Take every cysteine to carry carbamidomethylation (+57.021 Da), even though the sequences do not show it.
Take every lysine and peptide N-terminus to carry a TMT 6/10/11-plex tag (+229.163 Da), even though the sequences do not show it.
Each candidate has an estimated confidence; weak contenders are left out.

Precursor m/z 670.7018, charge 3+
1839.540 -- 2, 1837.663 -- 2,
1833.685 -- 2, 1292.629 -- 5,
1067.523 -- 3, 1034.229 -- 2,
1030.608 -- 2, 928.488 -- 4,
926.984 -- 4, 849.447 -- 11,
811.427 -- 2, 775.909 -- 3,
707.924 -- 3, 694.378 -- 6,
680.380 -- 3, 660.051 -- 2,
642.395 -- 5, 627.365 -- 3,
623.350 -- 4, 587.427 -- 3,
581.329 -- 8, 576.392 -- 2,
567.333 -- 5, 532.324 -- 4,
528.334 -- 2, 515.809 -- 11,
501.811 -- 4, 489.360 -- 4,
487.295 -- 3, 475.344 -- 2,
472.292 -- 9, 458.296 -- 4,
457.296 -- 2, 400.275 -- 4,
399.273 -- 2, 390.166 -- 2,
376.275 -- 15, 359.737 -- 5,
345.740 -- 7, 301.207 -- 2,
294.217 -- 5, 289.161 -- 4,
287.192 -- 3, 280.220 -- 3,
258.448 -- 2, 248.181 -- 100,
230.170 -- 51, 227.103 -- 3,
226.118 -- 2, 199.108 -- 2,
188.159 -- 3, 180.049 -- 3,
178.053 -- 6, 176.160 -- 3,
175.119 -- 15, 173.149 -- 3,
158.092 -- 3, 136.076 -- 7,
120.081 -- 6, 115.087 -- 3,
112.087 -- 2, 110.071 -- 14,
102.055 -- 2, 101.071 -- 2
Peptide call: KMPQSMPEYALTR, high
Chemical formula: C83[13C]8H150N20[15N]2O24S2
Calculated mass: 2009.0844 Da
Error: -0.4 ppm
Matched intensity: 39%
Backbone bonds with an ion: 9 of 12
Organism: Mus musculus
Residues the ladder does not order: P3-Q4, P7-E8, L11-T12
Peak identities:
1839.540 -- 2 [unassigned], 1837.663 -- 2 [unassigned],
1833.685 -- 2 [unassigned], 1292.629 -- 5 [y11],
1067.523 -- 3 [y9], 1034.229 -- 2 [unassigned],
1030.608 -- 2 [b5], 928.488 -- 4 [unassigned],
926.984 -- 4 [unassigned], 849.447 -- 11 [y7],
811.427 -- 2 [b10^2], 775.909 -- 3 [b9^2],
707.924 -- 3 [unassigned], 694.378 -- 6 [b8^2],
680.380 -- 3 [unassigned], 660.051 -- 2 [unassigned],
642.395 -- 5 [unassigned], 627.365 -- 3 [unassigned],
623.350 -- 4 [y5], 587.427 -- 3 [b1],
581.329 -- 8 [b6^2], 576.392 -- 2 [unassigned],
567.333 -- 5 [unassigned], 532.324 -- 4 [unassigned],
528.334 -- 2 [unassigned], 515.809 -- 11 [b5^2],
501.811 -- 4 [unassigned], 489.360 -- 4 [unassigned],
487.295 -- 3 [unassigned], 475.344 -- 2 [unassigned],
472.292 -- 9 [b4^2], 458.296 -- 4 [unassigned],
457.296 -- 2 [unassigned], 400.275 -- 4 [unassigned],
399.273 -- 2 [unassigned], 390.166 -- 2 [int(PEY)],
376.275 -- 15 [unassigned], 359.737 -- 5 [b2^2],
345.740 -- 7 [unassigned], 301.207 -- 2 [unassigned],
294.217 -- 5 [b1^2], 289.161 -- 4 [unassigned],
287.192 -- 3 [unassigned], 280.220 -- 3 [unassigned],
258.448 -- 2 [unassigned], 248.181 -- 100 [unassigned],
230.170 -- 51 [intact tag], 227.103 -- 3 [unassigned],
226.118 -- 2 [unassigned], 199.108 -- 2 [unassigned],
188.159 -- 3 [unassigned], 180.049 -- 3 [unassigned],
178.053 -- 6 [unassigned], 176.160 -- 3 [unassigned],
175.119 -- 15 [y1], 173.149 -- 3 [unassigned],
158.092 -- 3 [y1-NH3], 136.076 -- 7 [imm(Y)],
120.081 -- 6 [unassigned], 115.087 -- 3 [unassigned],
112.087 -- 2 [imm(R-NH3)], 110.071 -- 14 [unassigned],
102.055 -- 2 [imm(E)], 101.071 -- 2 [imm(Q)]

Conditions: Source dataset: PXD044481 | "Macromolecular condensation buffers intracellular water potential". Species of origin: Mus musculus. Conditions of this sample: material: primary lung fibroblasts; tmt channels: control, hypoosmotic, hyperosmotic, low temperature, high temperature (duplicates) mixed in one run. For digestion, trypsin was used. Instrument = Q Exactive; fragmentation = HCD.